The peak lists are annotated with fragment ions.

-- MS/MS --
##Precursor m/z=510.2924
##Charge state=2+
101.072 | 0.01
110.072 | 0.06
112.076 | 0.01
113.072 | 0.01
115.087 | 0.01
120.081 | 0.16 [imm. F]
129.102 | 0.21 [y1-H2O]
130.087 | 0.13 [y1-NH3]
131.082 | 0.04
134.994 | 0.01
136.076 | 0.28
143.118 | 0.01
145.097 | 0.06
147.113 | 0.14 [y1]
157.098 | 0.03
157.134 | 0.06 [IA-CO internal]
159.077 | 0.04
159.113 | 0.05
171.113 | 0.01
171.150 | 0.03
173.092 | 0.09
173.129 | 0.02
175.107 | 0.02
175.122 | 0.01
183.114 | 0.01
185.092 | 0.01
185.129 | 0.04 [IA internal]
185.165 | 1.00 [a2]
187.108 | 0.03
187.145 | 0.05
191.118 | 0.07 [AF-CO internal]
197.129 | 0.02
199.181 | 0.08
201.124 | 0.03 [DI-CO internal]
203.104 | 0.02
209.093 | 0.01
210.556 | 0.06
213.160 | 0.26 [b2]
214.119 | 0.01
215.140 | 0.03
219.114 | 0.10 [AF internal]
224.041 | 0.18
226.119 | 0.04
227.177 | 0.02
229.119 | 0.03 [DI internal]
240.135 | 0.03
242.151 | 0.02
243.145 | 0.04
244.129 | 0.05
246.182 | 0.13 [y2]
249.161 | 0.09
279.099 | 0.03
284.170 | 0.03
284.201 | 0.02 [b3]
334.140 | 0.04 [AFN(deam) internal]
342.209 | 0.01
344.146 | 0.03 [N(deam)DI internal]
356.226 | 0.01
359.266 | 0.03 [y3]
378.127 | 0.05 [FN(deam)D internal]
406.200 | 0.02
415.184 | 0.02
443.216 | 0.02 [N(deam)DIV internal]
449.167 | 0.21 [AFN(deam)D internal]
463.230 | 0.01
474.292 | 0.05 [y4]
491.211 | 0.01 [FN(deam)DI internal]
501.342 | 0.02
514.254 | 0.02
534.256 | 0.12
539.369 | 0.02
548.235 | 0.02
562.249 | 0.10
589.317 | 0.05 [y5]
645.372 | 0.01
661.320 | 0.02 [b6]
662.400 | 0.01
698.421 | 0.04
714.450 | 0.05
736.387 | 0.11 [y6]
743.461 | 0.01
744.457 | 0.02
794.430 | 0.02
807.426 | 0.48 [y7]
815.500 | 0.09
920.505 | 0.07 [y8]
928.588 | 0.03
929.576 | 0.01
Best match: VIAFN(deam)DIVK (0.99)
Calculated mass: 1018.5699 Da | Share of listed intensity explained: 60% | Protein: Glutamate--tRNA ligase (gltX, P22250) | Position in protein: 164-172 | Taxon: Bacillus subtilis | Precursor neutral mass: 1018.570 Da | Stretches of unproven order: none

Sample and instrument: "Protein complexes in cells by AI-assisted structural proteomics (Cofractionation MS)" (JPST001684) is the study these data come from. Species of origin: Bacillus subtilis subsp. subtilis str. 168. Conditions of this sample: strain: 168. The protease here was trypsin. Measurements were performed with Q Exactive as the instrument.